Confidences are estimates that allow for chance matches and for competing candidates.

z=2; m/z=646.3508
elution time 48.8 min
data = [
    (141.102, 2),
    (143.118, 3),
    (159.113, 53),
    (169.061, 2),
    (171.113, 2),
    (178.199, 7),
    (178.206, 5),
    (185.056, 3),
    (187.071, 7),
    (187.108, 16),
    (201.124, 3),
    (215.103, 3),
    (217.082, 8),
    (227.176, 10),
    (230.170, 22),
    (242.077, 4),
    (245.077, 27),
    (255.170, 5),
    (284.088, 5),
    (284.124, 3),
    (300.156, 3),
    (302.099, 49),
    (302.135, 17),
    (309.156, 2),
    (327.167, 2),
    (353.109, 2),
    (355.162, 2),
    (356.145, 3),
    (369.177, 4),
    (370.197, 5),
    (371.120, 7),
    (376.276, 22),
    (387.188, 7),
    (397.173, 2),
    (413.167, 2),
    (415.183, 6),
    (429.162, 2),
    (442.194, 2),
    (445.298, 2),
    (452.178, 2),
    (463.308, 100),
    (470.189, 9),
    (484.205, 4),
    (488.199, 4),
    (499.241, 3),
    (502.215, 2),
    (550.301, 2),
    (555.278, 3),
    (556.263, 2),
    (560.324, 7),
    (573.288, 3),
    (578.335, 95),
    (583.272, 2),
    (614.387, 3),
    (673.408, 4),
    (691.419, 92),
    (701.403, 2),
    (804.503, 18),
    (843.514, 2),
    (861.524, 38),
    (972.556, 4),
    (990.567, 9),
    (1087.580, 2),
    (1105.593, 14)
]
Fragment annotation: 463.308 (y2), 578.335 (y3), 691.419 (y4), 159.113 (a2), 302.099 (internal DEG), 861.524 (y6), 245.077 (internal DE), 376.276 (y1), 230.170 (intact tag), 804.503 (y5), 302.135 (b3), 187.108 (b2), 1105.593 (y8), 227.176 (internal LL), 470.189 (b5-H2O), 990.567 (y7), 217.082 (internal DE-CO), 560.324 (y3-H2O), 187.071 (internal EG), 415.183 (internal DEGL), 284.088 (internal DEG-H2O), 673.408 (y4-H2O), 488.199 (b5), 972.556 (y7-H2O), 215.103 (internal VD), 284.124 (b3-H2O), 143.118 (internal GL-CO), 300.156 (internal EGL), 445.298 (y2-H2O), 583.272 (b6-H2O), 843.514 (y6-H2O), 169.061 (internal EG-H2O), 171.113 (internal GL), 413.167 (b4-H2O), 1087.580 (y8-H2O)
Best candidate: SVDEGLLDSK[TMT6plex] - 0.99
Precursor mass error: +0.0 ppm; Matched intensity: 88%; Backbone bonds with an ion: 8 of 9; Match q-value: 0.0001; Observed mass: 1290.687 Da; Order not fixed by the main ion series: S1-V2

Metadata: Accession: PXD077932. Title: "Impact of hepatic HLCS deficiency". The sample material stems from Mus musculus. Sample details: run type: fraction series; material: liver; genotype: Hlcs floxed; time: 24 h fasted; tmt mix: eGFP-injected control and iCre-injected Hlcs liver knockout; fraction: 5. The digest was prepared with trypsin. Note that the data were acquired on Orbitrap Fusion Lumos with HCD fragmentation.